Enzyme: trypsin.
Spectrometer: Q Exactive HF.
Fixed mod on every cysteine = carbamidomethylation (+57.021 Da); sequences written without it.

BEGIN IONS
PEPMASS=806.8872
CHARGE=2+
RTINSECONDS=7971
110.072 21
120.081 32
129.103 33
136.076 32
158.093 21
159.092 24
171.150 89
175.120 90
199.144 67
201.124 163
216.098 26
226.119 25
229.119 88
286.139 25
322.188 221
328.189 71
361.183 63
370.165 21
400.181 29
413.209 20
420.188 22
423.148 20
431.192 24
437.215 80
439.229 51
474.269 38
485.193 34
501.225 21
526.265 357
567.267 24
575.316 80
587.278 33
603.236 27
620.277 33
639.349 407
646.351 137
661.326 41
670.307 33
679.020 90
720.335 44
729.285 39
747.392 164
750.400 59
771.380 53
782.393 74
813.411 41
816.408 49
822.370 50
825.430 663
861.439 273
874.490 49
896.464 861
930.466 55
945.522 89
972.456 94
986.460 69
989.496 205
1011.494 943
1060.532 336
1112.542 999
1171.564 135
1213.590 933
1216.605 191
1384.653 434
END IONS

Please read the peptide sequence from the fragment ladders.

The precursor appears at m/z 806.8872 with charge 2+; its neutral mass is 1611.760 Da.

y series from the C-terminal end, starting value H2O + H+ (19.018):
y1 175.120: +156.102 = R
y3 439.229: +264.109 = perhaps T + Y (order unknown)
y4 526.265: +87.036 = S
y5 639.349: +113.084 = L/I
y6 825.430: +186.081 = W
y7 896.464: +71.034 = A
y8 1011.494: +115.030 = D
y9 1112.542: +101.048 = T
y10 1213.590: +101.048 = T
y12 1384.653: +171.063 = perhaps G + N (order unknown)
MH+ minus the last y ion: 228.11 = perhaps D + L/I, or E + V (order unknown)

b ladder, read from the N-terminal end, beginning with a proton (1.007):
b2 229.119: +228.112 = perhaps D + L/I, or E + V, or M + P (order unknown)
b3 286.139: +57.020 = G
b4 400.181: +114.042 = N

Sequence with mass gaps: {228.112}GNTTDAWLS{264.109}R. Leu and Ile weigh the same, so both are written L.

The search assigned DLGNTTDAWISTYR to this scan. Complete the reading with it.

- DL: calculated 228.111, observed 228.112
- TY: calculated 264.111, observed 264.109
The whole peptide comes to 1611.753 Da, against 1611.760 measured.

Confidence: high, 99%
Fragment ions: 175.120 [y1]; 439.229 [y3]; 526.265 [y4]; 639.349 [y5]; 825.430 [y6]; 896.464 [y7]; 1011.494 [y8]; 1112.542 [y9]; 1213.590 [y10]; 1384.653 [y12]; 229.119 [b2]; 286.139 [b3]; 400.181 [b4]; 158.093 [y1-NH3]; 201.124 [a2]; 216.098 [NT internal]; 136.076 [imm. Y]; 159.092 [imm. W]